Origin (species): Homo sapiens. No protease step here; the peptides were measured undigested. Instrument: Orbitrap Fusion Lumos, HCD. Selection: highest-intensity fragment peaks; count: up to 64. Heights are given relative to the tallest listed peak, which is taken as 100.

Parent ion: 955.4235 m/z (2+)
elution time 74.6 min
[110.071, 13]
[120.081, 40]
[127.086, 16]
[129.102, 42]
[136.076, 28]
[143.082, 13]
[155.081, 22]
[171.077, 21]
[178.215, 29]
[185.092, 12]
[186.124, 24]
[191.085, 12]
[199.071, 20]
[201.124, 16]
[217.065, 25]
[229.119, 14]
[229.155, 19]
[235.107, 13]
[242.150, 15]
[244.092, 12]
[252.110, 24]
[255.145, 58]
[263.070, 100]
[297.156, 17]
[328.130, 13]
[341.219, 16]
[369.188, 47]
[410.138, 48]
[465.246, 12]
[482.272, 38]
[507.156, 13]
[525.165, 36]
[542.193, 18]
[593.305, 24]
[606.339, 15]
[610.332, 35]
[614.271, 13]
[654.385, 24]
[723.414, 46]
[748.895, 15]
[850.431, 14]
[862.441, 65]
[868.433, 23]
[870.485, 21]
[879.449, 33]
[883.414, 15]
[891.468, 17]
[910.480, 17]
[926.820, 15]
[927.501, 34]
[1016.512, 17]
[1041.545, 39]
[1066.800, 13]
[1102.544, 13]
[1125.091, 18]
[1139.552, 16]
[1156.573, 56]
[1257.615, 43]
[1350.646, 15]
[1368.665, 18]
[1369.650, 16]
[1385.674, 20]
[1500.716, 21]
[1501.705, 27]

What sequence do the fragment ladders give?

The 2+ precursor ion, m/z 955.4235, has neutral mass 1908.832 Da.

y ions in order from the C-terminus, measured from water plus a proton (19.018):
y2 255.145: +236.127 = perhaps H + V (order unknown)
y3 369.188: +114.043 = N
y4 482.272: +113.084 = L/I
y5 610.332: +128.060 = Q
y6 723.414: +113.082 = L/I
y7 870.485: +147.071 = F
y8 927.501: +57.016 = G
y9 1041.545: +114.044 = N
y10 1156.573: +115.028 = D
y11 1257.615: +101.042 = T
y12 1385.674: +128.059 = Q
y13 1500.716: +115.042 = D
Remaining mass between the last y ion and MH+: 409.12 = an unassigned stretch

b-ion series, N-terminus onward, starting at 1.007 (a proton):
b2 263.070: +262.063 = perhaps D + M(+15.99), or M + M (order unknown)
b3 410.138: +147.068 = F
b4 525.165: +115.027 = D

Reading, N- to C-terminus: [gap 262.063]FDQTDNGFLQLN[gap 236.127] (unresolved stretches are given as masses). L is written for L/I.

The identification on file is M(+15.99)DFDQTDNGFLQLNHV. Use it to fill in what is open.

- M(+15.99)D: calculated 262.062, observed 262.063
- HV: calculated 236.127, observed 236.127
The peptide's calculated mass is 1908.831 Da.

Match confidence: 99%
Ion assignments: 255.145 is y2+, 369.188 is y3+, 482.272 is y4+, 610.332 is y5+, 723.414 is y6+, 870.485 is y7+, 927.501 is y8+, 1041.545 is y9+, 1156.573 is y10+, 1257.615 is y11+, 1385.674 is y12+, 1500.716 is y13+, 263.070 is b2+, 410.138 is b3+, 525.165 is b4+, 465.246 is y4-NH3+, 593.305 is y5-NH3+, 910.480 is y8-NH3+, 1139.552 is y10-NH3+, 1368.665 is y12-NH3+, 199.071 is b2-CH4SO+, 507.156 is b4-H2O+, 242.150 is int LQ, 244.092 is int DQ, 252.110 is int NH, 110.071 is immonium H, 120.081 is immonium F